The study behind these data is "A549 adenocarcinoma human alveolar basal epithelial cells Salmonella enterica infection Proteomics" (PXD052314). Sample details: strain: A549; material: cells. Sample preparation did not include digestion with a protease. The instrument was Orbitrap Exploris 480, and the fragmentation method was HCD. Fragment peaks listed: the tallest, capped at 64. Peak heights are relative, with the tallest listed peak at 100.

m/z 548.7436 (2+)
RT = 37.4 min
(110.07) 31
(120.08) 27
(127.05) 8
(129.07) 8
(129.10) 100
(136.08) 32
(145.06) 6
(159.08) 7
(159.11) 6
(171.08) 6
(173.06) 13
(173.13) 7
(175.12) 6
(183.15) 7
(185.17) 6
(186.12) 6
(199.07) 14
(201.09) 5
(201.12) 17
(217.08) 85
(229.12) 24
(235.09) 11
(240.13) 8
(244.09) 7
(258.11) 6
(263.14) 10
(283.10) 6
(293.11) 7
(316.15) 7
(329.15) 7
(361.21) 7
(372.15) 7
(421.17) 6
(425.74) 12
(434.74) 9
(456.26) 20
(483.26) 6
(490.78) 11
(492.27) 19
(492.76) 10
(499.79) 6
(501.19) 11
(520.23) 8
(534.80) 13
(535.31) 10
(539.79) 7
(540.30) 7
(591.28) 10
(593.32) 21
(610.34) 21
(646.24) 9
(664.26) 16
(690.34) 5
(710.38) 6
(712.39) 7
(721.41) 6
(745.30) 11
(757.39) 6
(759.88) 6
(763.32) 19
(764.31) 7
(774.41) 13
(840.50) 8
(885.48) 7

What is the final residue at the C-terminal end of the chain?
The residue is serine (S).

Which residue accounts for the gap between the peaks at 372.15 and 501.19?
The gap equals 129.04 and corresponds to glutamate (E), which has a residue mass of 129.04.

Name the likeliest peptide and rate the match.
1. GDAGAEYVVES (confident, 99%)

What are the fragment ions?
235.09 y2, 173.06 b2, 244.09 b3, 372.15 b5, 501.19 b6, 664.26 b7, 763.32 b8, 217.08 y2-H2O, 316.15 y3-H2O, 283.10 b4-H2O, 646.24 b7-H2O, 145.06 a2, 258.11 internal GAE, 329.15 internal AGAE, 421.17 internal GAEY, 136.08 imm Y